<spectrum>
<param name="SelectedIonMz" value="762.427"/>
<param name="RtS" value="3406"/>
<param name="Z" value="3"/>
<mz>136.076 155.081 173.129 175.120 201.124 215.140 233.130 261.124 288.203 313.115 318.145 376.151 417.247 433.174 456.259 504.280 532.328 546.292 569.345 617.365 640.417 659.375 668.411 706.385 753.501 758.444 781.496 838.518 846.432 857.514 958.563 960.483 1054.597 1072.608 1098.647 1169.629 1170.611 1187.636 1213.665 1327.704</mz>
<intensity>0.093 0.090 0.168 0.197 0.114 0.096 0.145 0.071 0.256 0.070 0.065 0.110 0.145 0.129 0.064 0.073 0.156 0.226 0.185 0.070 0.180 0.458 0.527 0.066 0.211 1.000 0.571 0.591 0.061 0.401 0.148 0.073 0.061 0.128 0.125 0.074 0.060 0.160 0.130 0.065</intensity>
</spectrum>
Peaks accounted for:
y1 175.120
y2 288.203
y3 417.247
y4 546.292
y5 659.375
y6 758.444
y7 857.514
y8 958.563
y9 1072.608
y10 1187.636
b4 456.259
b5 569.345
b6 668.411
b7 781.496
b8 838.518
b10 1098.647
b11 1213.665
b12 1327.704
y9-H2O 1054.597
y10-H2O 1169.629
y10-NH3 1170.611
a6 640.417
a7 753.501
internal GP 155.081
internal TV-CO 173.129
internal TV 201.124
internal PY-CO 233.130
internal PY 261.124
internal GPY 318.145
internal PYD 376.151
internal GPYD 433.174
imm. Y 136.076
Possible identities:
* RLGELVLGPYDNTVVLEELR, 99%
Modifications: none
Share of listed intensity explained: 91%
Observed mass: 2284.259 Da
Another precursor seems to contribute: EISPDTTLLDLQNNDISELR, charge 3, m/z 762.73; its peaks: y4 504.280, y5 617.365, y7 846.432, y8 960.483

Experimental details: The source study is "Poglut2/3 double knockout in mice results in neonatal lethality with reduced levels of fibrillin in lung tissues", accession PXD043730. Origin (species): Mus musculus. The peptides result from digestion with trypsin. Acquisition: HCD on Q Exactive.